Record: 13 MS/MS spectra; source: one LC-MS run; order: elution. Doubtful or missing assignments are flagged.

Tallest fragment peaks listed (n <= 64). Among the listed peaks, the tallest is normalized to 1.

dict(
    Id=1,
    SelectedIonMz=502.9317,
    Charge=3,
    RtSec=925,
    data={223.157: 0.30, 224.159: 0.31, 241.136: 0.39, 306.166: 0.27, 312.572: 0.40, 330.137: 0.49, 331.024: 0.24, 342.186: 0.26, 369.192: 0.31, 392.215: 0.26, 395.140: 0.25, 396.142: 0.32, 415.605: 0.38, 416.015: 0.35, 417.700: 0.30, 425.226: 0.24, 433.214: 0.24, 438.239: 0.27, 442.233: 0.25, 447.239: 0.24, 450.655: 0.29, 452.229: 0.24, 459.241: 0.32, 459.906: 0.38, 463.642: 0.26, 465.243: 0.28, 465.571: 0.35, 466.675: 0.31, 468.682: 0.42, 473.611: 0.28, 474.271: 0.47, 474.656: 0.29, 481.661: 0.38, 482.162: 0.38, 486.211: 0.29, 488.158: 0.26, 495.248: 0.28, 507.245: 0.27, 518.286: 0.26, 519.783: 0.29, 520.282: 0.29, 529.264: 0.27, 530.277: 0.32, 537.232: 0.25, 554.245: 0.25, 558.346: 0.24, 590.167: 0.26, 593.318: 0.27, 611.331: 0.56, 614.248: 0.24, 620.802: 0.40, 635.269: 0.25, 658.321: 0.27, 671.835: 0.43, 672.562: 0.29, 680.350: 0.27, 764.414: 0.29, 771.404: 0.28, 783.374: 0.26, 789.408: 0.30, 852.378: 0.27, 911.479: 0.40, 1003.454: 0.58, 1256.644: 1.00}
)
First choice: LHSMKEGIHAQQK
Estimated probability: 90%
Explained intensity: 20%
Organism: Bos taurus
Precursor neutral mass: 1505.773 Da
Assignments: a2 (223.157) | y5^2 (306.166) | y4 (474.271) | y9^2 (519.783) | y9^2+i (520.282) | y5 (611.331) | b12-18^2 (671.835) | y7-17 (764.414) | b7 (783.374) | y11 (1256.644)

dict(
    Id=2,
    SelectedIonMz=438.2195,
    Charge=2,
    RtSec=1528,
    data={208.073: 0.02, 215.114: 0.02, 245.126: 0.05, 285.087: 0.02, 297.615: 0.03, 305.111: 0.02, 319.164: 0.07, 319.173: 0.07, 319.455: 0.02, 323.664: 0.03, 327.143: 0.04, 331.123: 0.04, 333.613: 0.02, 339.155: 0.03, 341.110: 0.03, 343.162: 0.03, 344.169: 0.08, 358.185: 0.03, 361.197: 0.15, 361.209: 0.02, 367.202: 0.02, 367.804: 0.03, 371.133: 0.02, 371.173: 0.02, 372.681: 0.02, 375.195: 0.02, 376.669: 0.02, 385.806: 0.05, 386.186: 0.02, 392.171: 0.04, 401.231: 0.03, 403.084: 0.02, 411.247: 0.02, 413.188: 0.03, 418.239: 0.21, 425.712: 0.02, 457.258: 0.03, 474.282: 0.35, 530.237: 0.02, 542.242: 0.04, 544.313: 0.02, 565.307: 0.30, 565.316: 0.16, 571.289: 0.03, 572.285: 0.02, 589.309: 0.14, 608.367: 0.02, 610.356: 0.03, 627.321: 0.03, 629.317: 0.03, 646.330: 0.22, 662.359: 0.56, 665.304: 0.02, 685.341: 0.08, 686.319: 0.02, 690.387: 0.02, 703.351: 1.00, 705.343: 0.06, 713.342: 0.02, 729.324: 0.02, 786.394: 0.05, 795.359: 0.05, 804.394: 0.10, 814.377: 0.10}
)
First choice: ATGGDLWR
Estimated probability: 99%
Explained intensity: 47%
Organism: Caulobacter vibrioides
Precursor neutral mass: 874.424 Da
Assignments: internal-TGGD (331.123) | internal-GGDL (343.162) | y2-17 (344.169) | y2 (361.197) | y3-17 (457.258) | y3 (474.282) | y4-17 (572.285) | y4 (589.309) | y5 (646.330) | y6-18 (685.341) | y6-17 (686.319) | y6 (703.351) | y7-18 (786.394) | y7 (804.394)

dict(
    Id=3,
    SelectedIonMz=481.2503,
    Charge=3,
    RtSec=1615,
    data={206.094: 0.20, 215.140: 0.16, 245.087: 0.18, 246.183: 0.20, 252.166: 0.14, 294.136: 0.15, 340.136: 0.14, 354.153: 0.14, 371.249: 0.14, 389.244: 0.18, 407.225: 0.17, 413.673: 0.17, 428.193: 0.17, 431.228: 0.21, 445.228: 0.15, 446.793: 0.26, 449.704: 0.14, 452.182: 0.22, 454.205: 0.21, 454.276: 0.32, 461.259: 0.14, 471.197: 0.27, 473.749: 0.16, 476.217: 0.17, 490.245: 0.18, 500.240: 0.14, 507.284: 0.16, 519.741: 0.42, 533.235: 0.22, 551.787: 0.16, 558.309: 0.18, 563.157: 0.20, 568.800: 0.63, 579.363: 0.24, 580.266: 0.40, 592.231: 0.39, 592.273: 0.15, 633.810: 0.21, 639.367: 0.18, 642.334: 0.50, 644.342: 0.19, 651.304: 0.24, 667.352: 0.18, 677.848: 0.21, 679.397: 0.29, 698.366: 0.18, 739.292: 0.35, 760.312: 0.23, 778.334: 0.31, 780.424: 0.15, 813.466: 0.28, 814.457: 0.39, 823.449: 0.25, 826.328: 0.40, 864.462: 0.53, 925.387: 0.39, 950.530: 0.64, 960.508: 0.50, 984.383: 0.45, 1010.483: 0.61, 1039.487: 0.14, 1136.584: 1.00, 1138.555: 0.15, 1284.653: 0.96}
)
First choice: SAFGEHHMSVLVK
Estimated probability: 90%
Explained intensity: 26%
Organism: Caulobacter vibrioides
Precursor neutral mass: 1440.729 Da
Assignments: y2 (246.183) | internal-FGEH (471.197) | b10-18^2 (533.235) | y10^2 (568.800) | y11-17^2 (633.810) | y11^2 (642.334) | y12^2 (677.848) | y7 (813.466) | y8 (950.530) | b9 (984.383) | y10 (1136.584)

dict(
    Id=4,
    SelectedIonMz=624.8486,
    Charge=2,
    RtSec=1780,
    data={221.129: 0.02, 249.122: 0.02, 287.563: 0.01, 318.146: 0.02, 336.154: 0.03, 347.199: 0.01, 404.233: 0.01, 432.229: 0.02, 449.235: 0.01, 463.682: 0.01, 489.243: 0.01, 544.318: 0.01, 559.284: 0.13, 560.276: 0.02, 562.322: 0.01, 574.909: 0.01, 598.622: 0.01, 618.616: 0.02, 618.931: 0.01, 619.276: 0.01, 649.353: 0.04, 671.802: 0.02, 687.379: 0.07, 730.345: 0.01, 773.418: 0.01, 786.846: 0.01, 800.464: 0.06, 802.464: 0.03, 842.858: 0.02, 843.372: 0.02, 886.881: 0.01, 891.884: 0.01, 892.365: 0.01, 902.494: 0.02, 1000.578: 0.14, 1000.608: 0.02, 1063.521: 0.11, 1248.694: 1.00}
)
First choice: TFSIIKPDATR
Estimated probability: 99%
Explained intensity: 76%
Organism: Caulobacter vibrioides
Precursor neutral mass: 1247.683 Da
Assignments: a2 (221.129) | b2 (249.122) | b3-18 (318.146) | b3 (336.154) | y3 (347.199) | b4 (449.235) | b5-18 (544.318) | y5 (559.284) | b5 (562.322) | y6 (687.379) | y7 (800.464) | b8 (902.494) | y9 (1000.578) | parent (1248.694)

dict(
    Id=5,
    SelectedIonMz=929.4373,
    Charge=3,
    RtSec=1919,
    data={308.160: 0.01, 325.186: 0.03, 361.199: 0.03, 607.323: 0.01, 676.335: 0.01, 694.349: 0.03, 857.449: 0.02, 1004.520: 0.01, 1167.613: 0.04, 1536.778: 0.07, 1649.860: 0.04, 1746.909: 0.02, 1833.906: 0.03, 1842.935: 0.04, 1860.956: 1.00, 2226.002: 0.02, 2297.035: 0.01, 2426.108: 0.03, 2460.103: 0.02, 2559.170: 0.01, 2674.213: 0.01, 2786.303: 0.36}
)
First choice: LNVYASAEYEKNDEVRDSQVDWR
Estimated probability: 60%
Precursor neutral mass: 2785.290 Da
Assignments: y2 (361.199) | y18 (2226.002) | y19 (2297.035) | b21 (2426.108) | y20 (2460.103) | y21 (2559.170) | parent (2786.303)

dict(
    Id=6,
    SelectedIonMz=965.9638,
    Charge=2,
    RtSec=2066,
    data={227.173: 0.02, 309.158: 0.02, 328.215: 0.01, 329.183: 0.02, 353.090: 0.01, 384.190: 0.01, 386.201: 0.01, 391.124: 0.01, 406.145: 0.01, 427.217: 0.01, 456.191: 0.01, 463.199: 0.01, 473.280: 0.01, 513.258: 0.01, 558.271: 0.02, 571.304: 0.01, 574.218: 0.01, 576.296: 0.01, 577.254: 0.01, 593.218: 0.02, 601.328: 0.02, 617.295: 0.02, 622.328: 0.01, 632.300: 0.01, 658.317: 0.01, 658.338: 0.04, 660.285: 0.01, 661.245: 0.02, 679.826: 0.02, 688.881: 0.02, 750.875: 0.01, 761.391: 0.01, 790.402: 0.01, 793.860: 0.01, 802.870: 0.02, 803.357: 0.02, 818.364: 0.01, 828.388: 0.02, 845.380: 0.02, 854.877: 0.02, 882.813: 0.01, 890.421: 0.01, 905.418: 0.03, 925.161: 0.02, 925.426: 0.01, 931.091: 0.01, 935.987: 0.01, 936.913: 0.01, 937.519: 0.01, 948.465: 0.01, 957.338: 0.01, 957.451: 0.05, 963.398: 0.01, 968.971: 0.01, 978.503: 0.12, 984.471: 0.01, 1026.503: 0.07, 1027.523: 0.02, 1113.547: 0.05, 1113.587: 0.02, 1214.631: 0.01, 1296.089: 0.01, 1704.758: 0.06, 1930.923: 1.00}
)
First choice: LITSC(cam)GWSPEAAGAHAFR
Estimated probability: 90%
Explained intensity: 61%
Organism: Caulobacter vibrioides
Precursor neutral mass: 1929.913 Da
Assignments: b2 (227.173) | y4-17 (513.258) | y5 (601.328) | b6 (632.300) | y6 (658.338) | b8 (905.418) | parent-17^2 (957.451) | b9-18 (984.471) | y10 (1026.503) | y11 (1113.547) | y16 (1704.758) | parent (1930.923)

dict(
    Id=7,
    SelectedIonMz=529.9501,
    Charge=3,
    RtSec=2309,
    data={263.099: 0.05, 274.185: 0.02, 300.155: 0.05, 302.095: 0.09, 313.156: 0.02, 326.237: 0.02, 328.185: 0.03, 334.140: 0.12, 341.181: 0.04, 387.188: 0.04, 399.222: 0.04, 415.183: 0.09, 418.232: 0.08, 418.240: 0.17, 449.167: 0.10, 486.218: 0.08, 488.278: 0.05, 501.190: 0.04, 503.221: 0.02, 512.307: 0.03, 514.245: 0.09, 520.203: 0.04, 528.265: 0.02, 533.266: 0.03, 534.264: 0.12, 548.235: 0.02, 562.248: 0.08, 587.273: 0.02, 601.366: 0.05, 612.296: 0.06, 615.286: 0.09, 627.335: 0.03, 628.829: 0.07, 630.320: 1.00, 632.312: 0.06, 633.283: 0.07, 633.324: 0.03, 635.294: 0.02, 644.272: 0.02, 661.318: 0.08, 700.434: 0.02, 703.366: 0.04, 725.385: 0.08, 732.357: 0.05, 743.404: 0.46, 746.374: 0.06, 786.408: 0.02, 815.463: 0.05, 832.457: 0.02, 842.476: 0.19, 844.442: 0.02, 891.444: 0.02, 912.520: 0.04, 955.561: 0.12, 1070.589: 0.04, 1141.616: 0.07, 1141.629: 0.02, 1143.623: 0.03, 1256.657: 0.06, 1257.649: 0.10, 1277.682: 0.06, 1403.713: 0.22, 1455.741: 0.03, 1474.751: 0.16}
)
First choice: LAFDADLVIPDKDR
Estimated probability: 99%
Explained intensity: 65%
Organism: Caulobacter vibrioides
Precursor neutral mass: 1586.828 Da
Assignments: internal-ADL (300.155) | internal-DLV (328.185) | internal-AFD (334.140) | internal-PDK (341.181) | internal-ADLV (399.222) | internal-DADL (415.183) | y3 (418.240) | internal-FDAD (449.167) | y4 (533.266) | b6-18 (615.286) | y11^2 (628.829) | y5 (630.320) | b6 (633.283) | y6-18 (725.385) | y6 (743.404) | b7 (746.374) | y7 (842.476) | y8 (955.561) | y9 (1070.589) | y10 (1141.616) | y11 (1256.657) | y12 (1403.713) | y13 (1474.751)
Probable second peptide in the scan: FPDVIVDVR/2 at m/z 530.29, with y2 (274.185) | y5 (601.366) | y6 (700.434) | y7 (815.463) | y8 (912.520)

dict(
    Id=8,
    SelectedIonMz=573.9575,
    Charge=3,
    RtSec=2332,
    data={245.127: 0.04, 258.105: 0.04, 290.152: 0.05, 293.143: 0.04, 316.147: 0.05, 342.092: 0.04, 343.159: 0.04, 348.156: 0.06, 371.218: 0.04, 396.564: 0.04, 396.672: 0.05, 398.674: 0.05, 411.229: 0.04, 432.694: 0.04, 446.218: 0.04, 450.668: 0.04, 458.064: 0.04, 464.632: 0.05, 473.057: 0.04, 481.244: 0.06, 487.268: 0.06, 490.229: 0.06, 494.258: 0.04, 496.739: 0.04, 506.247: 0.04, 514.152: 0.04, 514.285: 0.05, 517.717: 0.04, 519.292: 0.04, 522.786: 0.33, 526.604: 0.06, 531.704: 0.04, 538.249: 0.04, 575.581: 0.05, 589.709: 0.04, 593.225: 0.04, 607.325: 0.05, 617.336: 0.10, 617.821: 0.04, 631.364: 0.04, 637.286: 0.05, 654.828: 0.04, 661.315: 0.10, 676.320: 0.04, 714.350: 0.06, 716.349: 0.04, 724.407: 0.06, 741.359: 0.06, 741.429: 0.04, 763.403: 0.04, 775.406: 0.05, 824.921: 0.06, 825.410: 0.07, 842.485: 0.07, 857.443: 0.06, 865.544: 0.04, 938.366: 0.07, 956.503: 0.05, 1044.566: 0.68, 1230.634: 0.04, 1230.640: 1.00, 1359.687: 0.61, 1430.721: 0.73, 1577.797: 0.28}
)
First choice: AAFAEWAMTPLAERR
Estimated probability: 99%
Explained intensity: 66%
Organism: Caulobacter vibrioides
Precursor neutral mass: 1718.851 Da
Assignments: b3 (290.152) | internal-FAE (348.156) | y6^2 (371.218) | y8^2 (487.268) | b5 (490.229) | y9^2 (522.786) | y13^3 (526.604) | b6 (676.320) | y6-17 (724.407) | y6 (741.429) | y14^2 (824.921) | y7 (842.485) | y8-17 (956.503) | y9 (1044.566) | y10 (1230.640) | y11 (1359.687) | y12 (1430.721) | y13 (1577.797)

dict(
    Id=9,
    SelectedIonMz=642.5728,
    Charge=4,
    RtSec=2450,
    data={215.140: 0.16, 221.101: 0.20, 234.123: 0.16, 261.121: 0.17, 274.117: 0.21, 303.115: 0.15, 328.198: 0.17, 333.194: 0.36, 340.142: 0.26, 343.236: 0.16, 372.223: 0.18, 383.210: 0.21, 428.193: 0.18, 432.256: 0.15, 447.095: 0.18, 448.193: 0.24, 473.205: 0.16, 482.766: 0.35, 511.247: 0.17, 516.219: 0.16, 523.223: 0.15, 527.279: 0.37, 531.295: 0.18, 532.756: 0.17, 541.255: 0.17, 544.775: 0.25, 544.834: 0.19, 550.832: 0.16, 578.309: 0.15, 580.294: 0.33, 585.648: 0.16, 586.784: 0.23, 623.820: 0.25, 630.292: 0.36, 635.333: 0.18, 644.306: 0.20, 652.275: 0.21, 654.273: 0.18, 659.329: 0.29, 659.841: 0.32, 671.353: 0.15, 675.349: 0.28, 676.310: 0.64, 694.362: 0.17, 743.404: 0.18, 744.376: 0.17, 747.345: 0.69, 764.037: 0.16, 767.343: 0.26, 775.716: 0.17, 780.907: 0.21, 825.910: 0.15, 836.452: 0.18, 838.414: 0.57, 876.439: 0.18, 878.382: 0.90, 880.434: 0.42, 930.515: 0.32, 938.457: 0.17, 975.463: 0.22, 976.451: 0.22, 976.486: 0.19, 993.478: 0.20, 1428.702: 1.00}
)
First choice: EIGEQHAMILQASALHYVENWK
Estimated probability: 90%
Explained intensity: 41%
Organism: Caulobacter vibrioides
Precursor neutral mass: 2566.262 Da
Assignments: a2 (215.140) | y2 (333.194) | internal-HAM (340.142) | y8^2 (544.775) | y9^2 (580.294) | y10^2 (623.820) | y11^2 (659.329) | y5 (675.349) | b6-18 (676.310) | b7-18 (747.345) | y20^3 (775.716) | y14^2 (836.452) | y6 (838.414) | b8-18 (878.382) | b17-17^2 (938.457) | y7 (975.463) | y12-17 (1428.702)

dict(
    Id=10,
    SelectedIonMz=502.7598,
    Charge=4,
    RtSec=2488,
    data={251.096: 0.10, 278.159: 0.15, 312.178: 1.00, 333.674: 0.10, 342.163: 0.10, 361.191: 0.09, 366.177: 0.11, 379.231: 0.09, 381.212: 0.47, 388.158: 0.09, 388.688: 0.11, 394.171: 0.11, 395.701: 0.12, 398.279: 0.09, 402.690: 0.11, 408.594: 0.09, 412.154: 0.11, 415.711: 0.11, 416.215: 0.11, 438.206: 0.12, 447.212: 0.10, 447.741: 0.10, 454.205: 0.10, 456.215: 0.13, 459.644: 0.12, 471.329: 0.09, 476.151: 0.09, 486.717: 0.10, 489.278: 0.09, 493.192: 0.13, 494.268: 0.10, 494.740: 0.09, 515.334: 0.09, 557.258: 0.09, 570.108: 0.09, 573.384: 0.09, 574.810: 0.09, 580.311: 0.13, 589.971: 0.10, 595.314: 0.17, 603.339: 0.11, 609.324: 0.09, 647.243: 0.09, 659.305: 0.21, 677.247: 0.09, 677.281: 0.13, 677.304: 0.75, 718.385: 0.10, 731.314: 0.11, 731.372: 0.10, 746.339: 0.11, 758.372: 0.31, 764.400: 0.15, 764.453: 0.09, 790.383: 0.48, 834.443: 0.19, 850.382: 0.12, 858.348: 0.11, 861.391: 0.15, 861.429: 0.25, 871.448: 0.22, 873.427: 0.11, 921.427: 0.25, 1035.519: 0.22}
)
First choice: IEIRPMMYLALSYDHR
Estimated probability: 90%
Explained intensity: 28%
Organism: Caulobacter vibrioides
Precursor neutral mass: 2007.010 Da
Assignments: y2 (312.178) | y6^2 (395.701) | y5 (677.304) | y6 (790.383) | y7 (861.429) | b7 (871.448)

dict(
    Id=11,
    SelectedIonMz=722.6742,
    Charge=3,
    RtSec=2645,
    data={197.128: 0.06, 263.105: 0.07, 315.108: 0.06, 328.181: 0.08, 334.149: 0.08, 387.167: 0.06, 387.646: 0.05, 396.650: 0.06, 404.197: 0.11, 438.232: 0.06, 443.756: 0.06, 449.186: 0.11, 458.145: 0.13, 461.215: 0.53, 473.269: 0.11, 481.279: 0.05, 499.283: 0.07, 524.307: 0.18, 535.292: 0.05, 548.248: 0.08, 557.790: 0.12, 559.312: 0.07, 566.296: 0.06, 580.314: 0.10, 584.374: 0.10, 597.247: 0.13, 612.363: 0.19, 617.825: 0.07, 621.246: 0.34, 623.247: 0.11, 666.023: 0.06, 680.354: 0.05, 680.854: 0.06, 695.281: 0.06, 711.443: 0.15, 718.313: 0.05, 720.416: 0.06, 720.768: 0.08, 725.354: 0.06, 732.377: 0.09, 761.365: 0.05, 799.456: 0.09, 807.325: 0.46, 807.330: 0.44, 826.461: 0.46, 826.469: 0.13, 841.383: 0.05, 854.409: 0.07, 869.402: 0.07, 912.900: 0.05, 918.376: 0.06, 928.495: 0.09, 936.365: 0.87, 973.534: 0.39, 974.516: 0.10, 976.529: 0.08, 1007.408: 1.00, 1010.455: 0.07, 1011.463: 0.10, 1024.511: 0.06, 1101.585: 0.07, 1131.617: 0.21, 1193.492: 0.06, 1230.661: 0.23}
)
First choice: SSKPVLVDFWAEWC(cam)GPC(cam)K
Estimated probability: 99%
Explained intensity: 61%
Organism: Caulobacter vibrioides
Precursor neutral mass: 2165.001 Da
Assignments: internal-PV (197.128) | internal-DF (263.105) | y3-17 (387.167) | y3 (404.197) | internal-DFW (449.186) | y4 (461.215) | b5-18 (481.279) | b5 (499.283) | internal-PVLVD (524.307) | internal-VDFW (548.248) | b10^2 (580.314) | a6 (584.374) | y9^2 (597.247) | b6 (612.363) | y5 (621.246) | b12^2 (680.354) | b12^2+i (680.854) | b7 (711.443) | y6 (807.330) | b8 (826.469) | y7-18 (918.376) | y7 (936.365) | b9 (973.534) | y8 (1007.408) | b17^2 (1010.455) | y9 (1193.492) | b11 (1230.661)

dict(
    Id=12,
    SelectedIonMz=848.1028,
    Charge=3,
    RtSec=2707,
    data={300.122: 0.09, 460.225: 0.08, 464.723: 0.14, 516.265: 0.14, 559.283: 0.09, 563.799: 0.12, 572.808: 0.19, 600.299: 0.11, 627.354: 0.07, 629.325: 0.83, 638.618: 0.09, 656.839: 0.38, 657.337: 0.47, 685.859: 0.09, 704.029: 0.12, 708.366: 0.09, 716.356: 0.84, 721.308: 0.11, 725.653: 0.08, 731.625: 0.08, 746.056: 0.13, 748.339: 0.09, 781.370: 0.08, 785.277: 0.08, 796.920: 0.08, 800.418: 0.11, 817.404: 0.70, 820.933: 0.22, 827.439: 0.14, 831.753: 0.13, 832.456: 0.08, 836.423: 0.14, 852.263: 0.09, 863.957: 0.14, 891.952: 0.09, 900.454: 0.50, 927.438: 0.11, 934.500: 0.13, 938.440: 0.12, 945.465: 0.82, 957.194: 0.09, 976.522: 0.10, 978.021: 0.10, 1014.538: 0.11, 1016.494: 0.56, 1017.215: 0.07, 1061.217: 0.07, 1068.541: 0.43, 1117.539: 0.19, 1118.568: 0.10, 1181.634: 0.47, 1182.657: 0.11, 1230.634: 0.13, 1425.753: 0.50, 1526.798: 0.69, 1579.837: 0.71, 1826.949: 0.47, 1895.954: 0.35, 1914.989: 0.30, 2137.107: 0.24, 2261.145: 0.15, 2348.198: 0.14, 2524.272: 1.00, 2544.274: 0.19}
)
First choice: RDPAFAEIPALMLTAQTSPEDIR
Estimated probability: 90%
Explained intensity: 60%
Organism: Caulobacter vibrioides
Precursor neutral mass: 2541.287 Da
Assignments: y8-17^2 (464.723) | y10^2 (559.283) | internal-PALMLT (627.354) | y5 (629.325) | b12^2 (656.839) | b12^2+i (657.337) | y6 (716.356) | y7 (817.404) | b8 (900.454) | y8 (945.465) | y9 (1016.494) | b10 (1068.541) | y10 (1117.539) | b11 (1181.634) | y11 (1230.634) | b13 (1425.753) | b14 (1526.798) | b15-18 (1579.837) | b17 (1826.949) | b18-18 (1895.954)

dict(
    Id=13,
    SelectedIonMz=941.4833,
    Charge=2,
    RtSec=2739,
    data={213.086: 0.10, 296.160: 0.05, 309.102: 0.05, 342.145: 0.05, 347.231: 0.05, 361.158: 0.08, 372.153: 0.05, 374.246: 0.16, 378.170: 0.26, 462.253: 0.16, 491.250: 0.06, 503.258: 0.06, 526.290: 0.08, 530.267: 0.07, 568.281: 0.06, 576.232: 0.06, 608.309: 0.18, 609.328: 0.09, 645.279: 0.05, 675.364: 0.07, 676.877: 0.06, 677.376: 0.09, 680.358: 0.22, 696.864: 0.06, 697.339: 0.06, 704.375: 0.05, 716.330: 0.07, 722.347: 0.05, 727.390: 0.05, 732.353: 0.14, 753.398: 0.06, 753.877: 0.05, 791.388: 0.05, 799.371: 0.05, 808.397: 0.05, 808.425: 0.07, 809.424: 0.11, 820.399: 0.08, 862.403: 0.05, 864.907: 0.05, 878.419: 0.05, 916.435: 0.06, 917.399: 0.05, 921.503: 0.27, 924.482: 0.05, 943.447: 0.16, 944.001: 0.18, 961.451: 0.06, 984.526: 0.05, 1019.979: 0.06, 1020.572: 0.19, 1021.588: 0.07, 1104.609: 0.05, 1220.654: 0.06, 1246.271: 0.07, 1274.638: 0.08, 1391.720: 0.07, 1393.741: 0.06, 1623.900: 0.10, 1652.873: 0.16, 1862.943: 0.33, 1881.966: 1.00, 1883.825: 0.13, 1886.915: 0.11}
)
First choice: ETFLGNAEVLQAFDISK
Estimated probability: 99%
Explained intensity: 47%
Organism: Caulobacter vibrioides
Precursor neutral mass: 1880.952 Da
Assignments: b2-18 (213.086) | y3 (347.231) | internal-GNAE (372.153) | b3 (378.170) | y4 (462.253) | b4 (491.250) | b5-18 (530.267) | y5 (609.328) | b6-17 (645.279) | y6 (680.358) | b7-17 (716.330) | y7-17 (791.388) | y7 (808.425) | b8 (862.403) | y8 (921.503) | b9-18 (943.447) | b9 (961.451) | y9 (1020.572) | y11 (1220.654) | y13 (1391.720) | parent (1881.966)

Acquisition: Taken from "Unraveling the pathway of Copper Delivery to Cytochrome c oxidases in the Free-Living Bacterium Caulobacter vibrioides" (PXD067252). The biological material was derived from Caulobacter vibrioides NA1000. Recorded for this sample: strain: NA1000; material: whole cells. The digest was prepared with trypsin. Instrument: timsTOF Pro.